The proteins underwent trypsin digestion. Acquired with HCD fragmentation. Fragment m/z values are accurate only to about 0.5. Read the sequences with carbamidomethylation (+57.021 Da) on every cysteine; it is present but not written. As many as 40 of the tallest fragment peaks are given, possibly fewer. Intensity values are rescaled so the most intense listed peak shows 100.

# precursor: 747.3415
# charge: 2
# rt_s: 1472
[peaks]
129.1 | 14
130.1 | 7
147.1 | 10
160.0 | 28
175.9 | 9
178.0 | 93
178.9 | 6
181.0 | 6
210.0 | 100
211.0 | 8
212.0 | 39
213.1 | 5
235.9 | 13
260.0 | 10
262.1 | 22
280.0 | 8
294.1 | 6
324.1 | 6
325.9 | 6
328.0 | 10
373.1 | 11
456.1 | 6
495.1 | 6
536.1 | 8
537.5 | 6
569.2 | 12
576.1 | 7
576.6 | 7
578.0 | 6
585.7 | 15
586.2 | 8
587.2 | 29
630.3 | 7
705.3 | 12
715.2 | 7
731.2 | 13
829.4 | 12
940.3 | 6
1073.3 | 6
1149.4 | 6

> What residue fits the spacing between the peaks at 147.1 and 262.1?
Difference 115.0, in line with aspartate (D) (residue mass 115.0).

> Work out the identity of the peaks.
147.1 (y1), 262.1 (y2), 587.2 (y5), 715.2 (y6), 829.4 (y7), 1073.3 (y9), 585.7 (y10 2+), 324.1 (b3), 536.1 (b5), 129.1 (y1-H2O), 373.1 (y3-H2O), 569.2 (y5-H2O), 940.3 (y8-H2O), 181.0 (a2)

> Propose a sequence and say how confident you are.
(pyro)-QPDPDENKPVEDK - confident, 99%

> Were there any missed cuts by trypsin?
Zero.

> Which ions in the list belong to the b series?
b3 and b5.

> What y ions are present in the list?
y1, y2, y5, y6, y7, y9 and y10.

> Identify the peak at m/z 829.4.
The ion observed at m/z 829.4 is y7. It represents the last 7 residues (NKPVEDK), charge 1+.